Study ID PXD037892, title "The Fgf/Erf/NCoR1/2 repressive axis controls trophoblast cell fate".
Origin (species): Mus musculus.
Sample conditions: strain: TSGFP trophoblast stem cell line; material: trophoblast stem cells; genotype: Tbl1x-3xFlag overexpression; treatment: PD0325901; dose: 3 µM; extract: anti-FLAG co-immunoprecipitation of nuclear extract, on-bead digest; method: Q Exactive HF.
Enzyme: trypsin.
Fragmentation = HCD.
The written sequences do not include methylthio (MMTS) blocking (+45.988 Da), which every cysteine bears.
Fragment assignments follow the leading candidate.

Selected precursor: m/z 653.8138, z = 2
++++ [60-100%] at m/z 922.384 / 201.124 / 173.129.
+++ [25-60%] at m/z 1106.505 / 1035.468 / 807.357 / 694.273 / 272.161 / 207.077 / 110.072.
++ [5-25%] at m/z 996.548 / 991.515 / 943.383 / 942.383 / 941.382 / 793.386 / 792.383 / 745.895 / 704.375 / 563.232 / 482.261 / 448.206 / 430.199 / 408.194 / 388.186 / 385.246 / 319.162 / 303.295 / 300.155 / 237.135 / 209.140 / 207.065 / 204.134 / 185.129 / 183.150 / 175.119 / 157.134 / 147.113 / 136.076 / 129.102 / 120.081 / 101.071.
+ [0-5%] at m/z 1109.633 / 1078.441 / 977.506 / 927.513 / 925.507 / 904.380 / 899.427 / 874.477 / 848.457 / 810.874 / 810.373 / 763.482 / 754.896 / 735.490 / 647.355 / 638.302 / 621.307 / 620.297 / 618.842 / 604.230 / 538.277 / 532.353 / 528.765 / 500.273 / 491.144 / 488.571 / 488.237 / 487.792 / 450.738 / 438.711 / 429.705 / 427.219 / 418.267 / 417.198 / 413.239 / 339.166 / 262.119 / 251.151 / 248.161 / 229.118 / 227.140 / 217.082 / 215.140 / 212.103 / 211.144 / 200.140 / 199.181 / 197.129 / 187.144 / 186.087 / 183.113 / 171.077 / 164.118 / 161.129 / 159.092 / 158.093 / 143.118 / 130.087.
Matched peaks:
y1 +K: 147.113
y2 +G: 204.134
y3 +D: 319.162
y4 +E: 448.206
y5 +D: 563.232
y6 +M: 694.273
y7 +I: 807.357
y8 +D: 922.384
y9 +L: 1035.468
y10 +A: 1106.505
b2 +SL: 201.124
b3 +A: 272.161
b4 +L: 385.246
b5 +D: 500.273
y1-H2O: 129.102
y1-NH3: 130.087
y8-H2O: 904.380
b2-H2O: 183.113
b5-H2O: 482.261
a2: 173.129
LA-CO internal: 157.134
LA internal: 185.129
LD internal: 229.118
ALD internal: 300.155
LALD internal: 413.239
MDED internal: 491.144
Possible sequences: {"SLALDIMDEDGK": 0.99}
Mods: none | Calculated mass: 1305.6122 Da | Precursor mass error: +0.6 ppm | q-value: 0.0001 | Taxon: Mus musculus
Another precursor seems to contribute: HVWSQHTLPITDLHCGFGGPMAR, charge 4, m/z 652.31; its peaks: y1 175.119, b2 237.135, b5 638.302, y8 792.383, y9 941.382, y10 1078.441